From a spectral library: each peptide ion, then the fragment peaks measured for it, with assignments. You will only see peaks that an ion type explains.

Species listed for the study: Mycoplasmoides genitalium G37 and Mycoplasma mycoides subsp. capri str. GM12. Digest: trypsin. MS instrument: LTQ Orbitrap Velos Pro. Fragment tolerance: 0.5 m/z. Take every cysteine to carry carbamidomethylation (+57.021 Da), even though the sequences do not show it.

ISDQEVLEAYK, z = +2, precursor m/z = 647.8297
(510.3;43) [y4]
(605.3;25) [y5-H2O]
(623.4;51) [y5]
(722.4;41) [y6]
(851.5;33) [y7]
(979.5;30) [y8]
(1094.5;100) [y9]
(1148.6;34) [b10]
(1181.6;31) [y10]
Chance of being right: 99%